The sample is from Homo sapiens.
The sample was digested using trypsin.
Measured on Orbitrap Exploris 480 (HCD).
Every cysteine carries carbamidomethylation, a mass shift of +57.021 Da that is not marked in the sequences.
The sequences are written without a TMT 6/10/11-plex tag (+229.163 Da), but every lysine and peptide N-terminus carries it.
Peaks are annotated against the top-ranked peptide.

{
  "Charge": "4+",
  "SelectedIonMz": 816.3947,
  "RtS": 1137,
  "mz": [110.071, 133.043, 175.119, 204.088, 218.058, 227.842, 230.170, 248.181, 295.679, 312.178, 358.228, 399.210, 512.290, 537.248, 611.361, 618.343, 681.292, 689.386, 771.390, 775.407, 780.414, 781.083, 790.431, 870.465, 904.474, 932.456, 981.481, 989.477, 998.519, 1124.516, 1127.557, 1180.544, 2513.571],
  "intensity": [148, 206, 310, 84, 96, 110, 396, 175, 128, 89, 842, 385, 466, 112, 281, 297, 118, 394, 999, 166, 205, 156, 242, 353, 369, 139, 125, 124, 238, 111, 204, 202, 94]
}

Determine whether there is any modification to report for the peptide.
No modification to report.

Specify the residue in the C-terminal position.
Arginine [R].

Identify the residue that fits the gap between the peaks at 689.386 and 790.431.
The gap amounts to 101.045; the matching residue is threonine (T) at residue mass 101.048.

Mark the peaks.
175.119 [y1 +R]; 312.178 [y2 +H]; 399.210 [y3 +S]; 512.290 [y4 +L]; 611.361 [y5 +V]; 771.390 [y6 +C]; 870.465 [y7 +V]; 998.519 [y8 +Q]; 1127.557 [y9 +E]; 358.228 [b1 +Q]; 618.343 [b3 +PY]; 689.386 [b4 +A]; 790.431 [b5 +T]; 904.474 [b6 +N]; 981.481 [y8-NH3]; 1124.516 [b16-NH3 2+]; 218.058 [int GC]; 110.071 [imm(H)]; 133.043 [imm(C(cam))]; 230.170 [intact tag]

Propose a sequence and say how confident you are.
QPYATNPCKDNNGGCEQVCVLSHR [very high]

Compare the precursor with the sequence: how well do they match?
+0.4 ppm, based on a calculated m/z of 816.3944.

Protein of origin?
Low-density lipoprotein receptor-related protein 2 (LRP2, P98164), residues 656 to 679.

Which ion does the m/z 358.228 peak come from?
The signal at m/z 358.228 corresponds to b1, namely the first residue (Q), charge 1+.